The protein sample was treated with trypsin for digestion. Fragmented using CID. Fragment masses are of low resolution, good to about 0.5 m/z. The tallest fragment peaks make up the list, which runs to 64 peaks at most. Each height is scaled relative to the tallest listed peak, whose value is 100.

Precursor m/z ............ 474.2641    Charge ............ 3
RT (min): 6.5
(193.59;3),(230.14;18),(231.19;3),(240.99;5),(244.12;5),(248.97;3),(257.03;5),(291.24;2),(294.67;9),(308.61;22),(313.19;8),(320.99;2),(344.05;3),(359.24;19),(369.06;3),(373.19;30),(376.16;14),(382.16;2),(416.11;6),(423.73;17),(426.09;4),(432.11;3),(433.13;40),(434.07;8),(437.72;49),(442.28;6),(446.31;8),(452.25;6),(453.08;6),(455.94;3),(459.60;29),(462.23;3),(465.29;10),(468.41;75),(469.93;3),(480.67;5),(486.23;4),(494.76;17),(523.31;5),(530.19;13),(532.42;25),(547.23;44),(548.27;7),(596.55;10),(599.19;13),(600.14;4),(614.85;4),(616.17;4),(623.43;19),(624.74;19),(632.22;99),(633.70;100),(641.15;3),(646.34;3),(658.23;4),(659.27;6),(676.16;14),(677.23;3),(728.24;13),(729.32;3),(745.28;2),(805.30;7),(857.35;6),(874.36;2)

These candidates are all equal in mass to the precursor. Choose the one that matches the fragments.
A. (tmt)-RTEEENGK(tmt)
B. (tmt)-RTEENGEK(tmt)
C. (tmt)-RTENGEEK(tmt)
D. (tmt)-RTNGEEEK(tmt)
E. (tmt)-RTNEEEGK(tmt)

It is A, (tmt)-RTEEENGK(tmt). For the b and y ions, the match counts are 15 for A, 10 for B, 7 for C, 6 for D and 6 for E.

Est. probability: 99%
Matched peaks: 308.61 b3(2+) | 359.24 y1-NH3 | 373.19 b4(2+) | 376.16 y1 | 433.13 y2 | 434.07 y2 13C | 437.72 b5(2+) | 468.41 p-H2O(3+) | 494.76 b6(2+) | 523.31 b7(2+) | 530.19 y3-NH3 | 547.23 y3 | 548.27 y3 13C | 599.19 b3-NH3 | 600.14 b3-NH3 13C | 616.17 b3 | 676.16 y4 | 677.23 y4 13C | 745.28 b4 | 805.30 y5 | 874.36 b5